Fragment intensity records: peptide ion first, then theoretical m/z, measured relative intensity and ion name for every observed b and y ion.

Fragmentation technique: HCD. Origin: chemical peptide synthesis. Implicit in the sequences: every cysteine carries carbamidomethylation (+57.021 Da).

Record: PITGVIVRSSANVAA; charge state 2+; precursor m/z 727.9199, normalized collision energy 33
161.092(280) [y2]  211.144(767) [b2]  260.160(176) [y3]  312.192(303) [b3]  369.213(321) [b4]
468.282(234) [b5]  541.322(144) [b11 2+]  581.366(138) [b6]  598.343(742) [b12 2+]  647.878(248) [b13 2+]
683.396(488) [b14 2+]  775.406(210) [y8]  874.474(206) [y9]  987.558(447) [y10]  1081.636(248) [b11]
1143.648(307) [y12]  1195.679(307) [b12]  1244.696(999) [y13]

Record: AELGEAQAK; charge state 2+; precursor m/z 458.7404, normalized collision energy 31
147.113(109) [y1]  201.087(933) [b2]  218.150(205) [y2]  314.171(18) [b3]  346.208(151) [y3]
358.701(52) [y7 2+]  371.193(83) [b4]  417.246(319) [y4]  546.288(142) [y5]  603.310(999) [y6]
716.394(843) [y7]  845.436(45) [y8]

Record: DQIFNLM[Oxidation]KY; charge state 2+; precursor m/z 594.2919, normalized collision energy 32
182.081(35) [y1]  244.093(999) [b2]  310.176(175) [y2]  357.177(125) [b3]  416.207(8) [y6 2+]
457.212(127) [y3]  472.749(6) [y7 2+]  504.245(11) [b4]  570.296(68) [y4]  618.288(17) [b5]
684.339(118) [y5]  731.372(21) [b6]  831.407(236) [y6]  878.408(3) [b7]  944.491(116) [y7]